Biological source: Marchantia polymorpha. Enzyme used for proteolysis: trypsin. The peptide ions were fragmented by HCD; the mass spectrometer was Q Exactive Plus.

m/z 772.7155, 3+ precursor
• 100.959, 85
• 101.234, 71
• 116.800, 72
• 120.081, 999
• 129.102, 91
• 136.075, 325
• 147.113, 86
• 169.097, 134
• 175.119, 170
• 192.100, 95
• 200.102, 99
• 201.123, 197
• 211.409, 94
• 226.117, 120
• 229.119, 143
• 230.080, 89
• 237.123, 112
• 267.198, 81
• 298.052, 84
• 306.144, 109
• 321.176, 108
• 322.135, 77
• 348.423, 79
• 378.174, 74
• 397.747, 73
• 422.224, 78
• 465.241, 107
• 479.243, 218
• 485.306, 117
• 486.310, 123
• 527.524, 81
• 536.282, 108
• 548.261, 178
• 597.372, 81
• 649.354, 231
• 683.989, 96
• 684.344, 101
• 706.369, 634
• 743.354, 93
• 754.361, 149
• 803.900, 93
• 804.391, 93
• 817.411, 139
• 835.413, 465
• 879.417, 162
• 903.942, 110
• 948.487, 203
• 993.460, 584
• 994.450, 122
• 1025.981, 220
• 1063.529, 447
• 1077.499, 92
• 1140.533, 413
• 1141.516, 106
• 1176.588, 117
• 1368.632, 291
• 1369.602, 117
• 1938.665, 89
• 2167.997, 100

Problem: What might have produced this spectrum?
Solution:
1. DVLHAIDDNFLDIEGGLGTSSK (confidence 0.98)

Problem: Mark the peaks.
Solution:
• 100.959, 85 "?"
• 101.234, 71 "?"
• 116.800, 72 "?"
• 120.081, 999 "imm F"
• 129.102, 91 "y1-H2O"
• 136.075, 325 "?"
• 147.113, 86 "y1"
• 169.097, 134 "?"
• 175.119, 170 "?"
• 192.100, 95 "?"
• 200.102, 99 "?"
• 201.123, 197 "int(ID-CO)"
• 211.409, 94 "?"
• 226.117, 120 "?"
• 229.119, 143 "int(ID)"
• 230.080, 89 "?"
• 237.123, 112 "?"
• 267.198, 81 "?"
• 298.052, 84 "?"
• 306.144, 109 "?"
• 321.176, 108 "y3"
• 322.135, 77 "?"
• 348.423, 79 "?"
• 378.174, 74 "?"
• 397.747, 73 "?"
• 422.224, 78 "y4"
• 465.241, 107 "b4"
• 479.243, 218 "y5"
• 485.306, 117 "?"
• 486.310, 123 "?"
• 527.524, 81 "?"
• 536.282, 108 "b5"
• 548.261, 178 "?"
• 597.372, 81 "?"
• 649.354, 231 "b6"
• 683.989, 96 "?"
• 684.344, 101 "?"
• 706.369, 634 "y8"
• 743.354, 93 "?"
• 754.361, 149 "?"
• 803.900, 93 "?"
• 804.391, 93 "?"
• 817.411, 139 "y9-H2O"
• 835.413, 465 "y9"
• 879.417, 162 "b8"
• 903.942, 110 "?"
• 948.487, 203 "y10"
• 993.460, 584 "b9"
• 994.450, 122 "?"
• 1025.981, 220 "?"
• 1063.529, 447 "y11"
• 1077.499, 92 "?"
• 1140.533, 413 "b10"
• 1141.516, 106 "?"
• 1176.588, 117 "y12"
• 1368.632, 291 "b12"
• 1369.602, 117 "?"
• 1938.665, 89 "?"
• 2167.997, 100 "?"

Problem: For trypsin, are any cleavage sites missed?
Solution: No.

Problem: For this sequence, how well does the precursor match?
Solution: -1.5 ppm, based on a calculated m/z of 772.7166.